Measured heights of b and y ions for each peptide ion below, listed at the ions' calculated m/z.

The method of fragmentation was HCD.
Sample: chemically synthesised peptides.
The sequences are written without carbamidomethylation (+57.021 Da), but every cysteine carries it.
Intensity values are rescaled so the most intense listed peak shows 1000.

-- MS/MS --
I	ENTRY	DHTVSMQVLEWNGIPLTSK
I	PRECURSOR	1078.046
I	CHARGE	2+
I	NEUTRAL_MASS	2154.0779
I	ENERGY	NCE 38
|| mass || Height || ion ||
|| 147.113 || 112 || y1+ ||
|| 234.145 || 148 || y2+ ||
|| 253.093 || 867 || b2+ ||
|| 335.193 || 351 || y3+ ||
|| 354.141 || 367 || b3+ ||
|| 448.277 || 32 || y4+ ||
|| 453.209 || 125 || b4+ ||
|| 540.241 || 101 || b5+ ||
|| 545.329 || 1000 || y5+ ||
|| 715.435 || 36 || y7+ ||
|| 799.340 || 161 || b7+ ||
|| 898.409 || 185 || b8+ ||
|| 1011.493 || 51 || b9+ ||
|| 1140.535 || 48 || b10+ ||

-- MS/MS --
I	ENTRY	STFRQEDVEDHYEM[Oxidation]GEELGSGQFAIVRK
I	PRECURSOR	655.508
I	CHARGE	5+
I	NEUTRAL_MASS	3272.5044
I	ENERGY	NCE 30
|| mass || Height || ion ||
|| 147.113 || 229 || y1+ ||
|| 189.087 || 184 || b2+ ||
|| 303.214 || 56 || y2+ ||
|| 402.282 || 156 || y3+ ||
|| 459.780 || 152 || y8++ ||
|| 503.296 || 196 || y9++ ||
|| 515.366 || 256 || y4+ ||
|| 531.806 || 1000 || y10++ ||
|| 586.404 || 417 || y5+ ||
|| 588.348 || 408 || y11++ ||
|| 652.870 || 431 || y12++ ||
|| 672.794 || 93 || b11++ ||
|| 733.472 || 459 || y6+ ||
|| 754.326 || 89 || b12++ ||
|| 818.847 || 340 || b13++ ||
|| 864.385 || 241 || b7+ ||
|| 892.365 || 394 || b14++ ||
|| 920.876 || 283 || b15++ ||
|| 985.397 || 343 || b16++ ||
|| 1049.918 || 271 || b17++ ||

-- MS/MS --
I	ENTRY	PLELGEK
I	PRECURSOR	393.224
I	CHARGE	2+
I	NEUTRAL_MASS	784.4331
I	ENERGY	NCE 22
|| mass || Height || ion ||
|| 147.113 || 556 || y1+ ||
|| 211.144 || 751 || b2+ ||
|| 340.187 || 137 || b3+ ||
|| 446.261 || 218 || y4+ ||
|| 575.304 || 1000 || y5+ ||
|| 639.335 || 129 || b6+ ||
|| 688.388 || 925 || y6+ ||

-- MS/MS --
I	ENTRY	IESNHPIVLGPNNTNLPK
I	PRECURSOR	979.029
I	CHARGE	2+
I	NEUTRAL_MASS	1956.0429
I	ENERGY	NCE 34
|| mass || Height || ion ||
|| 147.113 || 140 || y1+ ||
|| 243.134 || 173 || b2+ ||
|| 244.166 || 1000 || y2+ ||
|| 357.250 || 113 || y3+ ||
|| 581.268 || 504 || b5+ ||
|| 678.321 || 137 || b6+ ||
|| 743.886 || 65 || b14++ ||
|| 791.405 || 250 || b7+ ||
|| 890.473 || 470 || b8+ ||
|| 897.479 || 107 || y8+ ||
|| 922.487 || 67 || y17++ ||
|| 954.500 || 341 || y9+ ||
|| 1003.557 || 393 || b9+ ||
|| 1060.579 || 222 || b10+ ||
|| 1067.584 || 188 || y10+ ||
|| 1166.653 || 83 || y11+ ||
|| 1271.674 || 105 || b12+ ||
|| 1376.790 || 325 || y13+ ||
|| 1600.808 || 84 || b15+ ||

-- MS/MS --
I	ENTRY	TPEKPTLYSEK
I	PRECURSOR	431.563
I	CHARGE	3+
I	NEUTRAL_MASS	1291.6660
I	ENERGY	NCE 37
|| mass || Height || ion ||
|| 147.113 || 607 || y1+ ||
|| 182.097 || 13 || y3++ ||
|| 199.108 || 946 || b2+ ||
|| 263.629 || 35 || y4++ ||
|| 276.155 || 313 || y2+ ||
|| 277.153 || 124 || b5++ ||
|| 328.150 || 95 || b3+ ||
|| 363.187 || 993 || y3+ ||
|| 384.219 || 8 || b7++ ||
|| 419.221 || 137 || y7++ ||
|| 456.245 || 70 || b4+ ||
|| 483.269 || 67 || y8++ ||
|| 526.251 || 1000 || y4+ ||
|| 553.298 || 85 || b5+ ||
|| 596.316 || 26 || y10++ ||
|| 639.335 || 335 || y5+ ||
|| 654.346 || 34 || b6+ ||
|| 740.383 || 226 || y6+ ||
|| 767.430 || 23 || b7+ ||
|| 837.435 || 970 || y7+ ||
|| 930.493 || 8 || b8+ ||
|| 965.530 || 121 || y8+ ||
|| 1094.573 || 60 || y9+ ||

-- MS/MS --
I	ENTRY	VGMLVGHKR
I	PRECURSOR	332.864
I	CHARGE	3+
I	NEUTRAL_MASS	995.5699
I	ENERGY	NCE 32
|| mass || Height || ion ||
|| 157.097 || 69 || b2+ ||
|| 175.119 || 613 || y1+ ||
|| 220.640 || 73 || y3++ ||
|| 249.151 || 92 || y4++ ||
|| 298.685 || 157 || y5++ ||
|| 303.214 || 125 || y2+ ||
|| 355.227 || 83 || y6++ ||
|| 420.747 || 33 || y7++ ||
|| 440.273 || 150 || y3+ ||
|| 449.258 || 27 || y8++ ||
|| 497.294 || 1000 || y4+ ||
|| 596.363 || 832 || y5+ ||
|| 709.447 || 431 || y6+ ||

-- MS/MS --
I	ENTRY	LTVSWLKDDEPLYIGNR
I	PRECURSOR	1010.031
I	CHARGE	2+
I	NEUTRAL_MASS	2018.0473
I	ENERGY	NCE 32
|| mass || Height || ion ||
|| 175.119 || 174 || y1+ ||
|| 215.139 || 316 || b2+ ||
|| 289.162 || 57 || y2+ ||
|| 314.207 || 56 || b3+ ||
|| 346.183 || 484 || y3+ ||
|| 401.239 || 243 || b4+ ||
|| 459.267 || 303 || y4+ ||
|| 587.319 || 116 || b5+ ||
|| 622.331 || 224 || y5+ ||
|| 642.827 || 23 || b11++ ||
|| 660.333 || 218 || y11++ ||
|| 700.403 || 37 || b6+ ||
|| 716.875 || 109 || y12++ ||
|| 735.415 || 51 || y6+ ||
|| 809.915 || 112 || y13++ ||
|| 832.468 || 898 || y7+ ||
|| 853.431 || 199 || y14++ ||
|| 902.965 || 101 || y15++ ||
|| 943.525 || 141 || b8+ ||
|| 953.489 || 58 || y16++ ||
|| 961.510 || 575 || y8+ ||
|| 1058.552 || 108 || b9+ ||
|| 1076.537 || 462 || y9+ ||
|| 1187.594 || 72 || b10+ ||
|| 1191.564 || 982 || y10+ ||
|| 1284.647 || 243 || b11+ ||
|| 1319.659 || 1000 || y11+ ||
|| 1397.731 || 91 || b12+ ||
|| 1432.743 || 540 || y12+ ||
|| 1560.794 || 18 || b13+ ||
|| 1618.822 || 138 || y13+ ||
|| 1673.879 || 24 || b14+ ||
|| 1705.854 || 128 || y14+ ||
|| 1804.923 || 22 || y15+ ||

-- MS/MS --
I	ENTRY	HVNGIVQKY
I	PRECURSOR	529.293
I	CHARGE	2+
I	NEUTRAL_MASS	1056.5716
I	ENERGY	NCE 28
|| mass || Height || ion ||
|| 182.081 || 787 || y1+ ||
|| 237.135 || 227 || b2+ ||
|| 310.176 || 195 || y2+ ||
|| 310.679 || 14 || b6++ ||
|| 351.178 || 1000 || b3+ ||
|| 408.199 || 23 || b4+ ||
|| 521.283 || 265 || b5+ ||
|| 537.303 || 42 || y4+ ||
|| 620.352 || 281 || b6+ ||
|| 748.410 || 327 || b7+ ||
|| 821.452 || 181 || y7+ ||
|| 920.520 || 61 || y8+ ||

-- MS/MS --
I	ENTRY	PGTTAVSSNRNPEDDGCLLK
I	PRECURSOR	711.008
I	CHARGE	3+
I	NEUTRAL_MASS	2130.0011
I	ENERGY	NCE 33
|| mass || Height || ion ||
|| 147.113 || 648 || y1+ ||
|| 155.081 || 823 || b2+ ||
|| 256.129 || 584 || b3+ ||
|| 260.197 || 302 || y2+ ||
|| 357.177 || 140 || b4+ ||
|| 428.214 || 198 || b5+ ||
|| 523.745 || 139 || y9++ ||
|| 527.282 || 146 || b6+ ||
|| 590.333 || 423 || y5+ ||
|| 656.318 || 268 || b13++ ||
|| 705.360 || 645 || y6+ ||
|| 802.870 || 812 || y14++ ||
|| 820.387 || 154 || y7+ ||
|| 852.404 || 706 || y15++ ||
|| 887.923 || 671 || y16++ ||
|| 938.447 || 448 || y17++ ||
|| 971.490 || 192 || b10+ ||
|| 988.971 || 356 || y18++ ||
|| 1017.481 || 1000 || y19++ ||

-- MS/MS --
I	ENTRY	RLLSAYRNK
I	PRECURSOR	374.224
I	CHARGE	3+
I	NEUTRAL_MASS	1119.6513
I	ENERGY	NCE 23
|| mass || Height || ion ||
|| 147.113 || 492 || y1+ ||
|| 270.192 || 378 || b2+ ||
|| 290.664 || 224 || y4++ ||
|| 326.182 || 146 || y5++ ||
|| 383.277 || 838 || b3+ ||
|| 417.257 || 247 || y3+ ||
|| 430.759 || 294 || b7++ ||
|| 470.309 || 815 || b4+ ||
|| 487.780 || 1000 || b8++ ||
|| 541.346 || 421 || b5+ ||
|| 580.320 || 780 || y4+ ||
|| 651.357 || 485 || y5+ ||
|| 738.389 || 306 || y6+ ||

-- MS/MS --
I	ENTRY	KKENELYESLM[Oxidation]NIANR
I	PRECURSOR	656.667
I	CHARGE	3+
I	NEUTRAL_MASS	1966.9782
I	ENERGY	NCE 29
|| mass || Height || ion ||
|| 129.102 || 203 || b2++ ||
|| 175.119 || 184 || y1+ ||
|| 257.197 || 55 || b2+ ||
|| 289.162 || 185 || y2+ ||
|| 315.166 || 25 || b5++ ||
|| 360.199 || 1000 || y3+ ||
|| 367.684 || 163 || y6++ ||
|| 371.708 || 72 || b6++ ||
|| 386.240 || 37 || b3+ ||
|| 424.226 || 119 || y7++ ||
|| 453.240 || 73 || b7++ ||
|| 467.742 || 41 || y8++ ||
|| 473.283 || 328 || y4+ ||
|| 517.761 || 95 || b8++ ||
|| 561.277 || 188 || b9++ ||
|| 587.326 || 969 || y5+ ||
|| 617.819 || 79 || b10++ ||
|| 629.325 || 175 || b5+ ||
|| 691.337 || 86 || b11++ ||
|| 734.361 || 787 || y6+ ||
|| 742.409 || 271 || b6+ ||
|| 748.359 || 84 || b12++ ||
|| 804.901 || 41 || b13++ ||
|| 847.445 || 176 || y7+ ||
|| 905.473 || 134 || b7+ ||
|| 934.477 || 272 || y8+ ||
|| 1034.515 || 150 || b8+ ||
|| 1063.520 || 122 || y9+ ||
|| 1121.547 || 142 || b9+ ||
|| 1226.583 || 38 || y10+ ||
|| 1234.631 || 52 || b10+ ||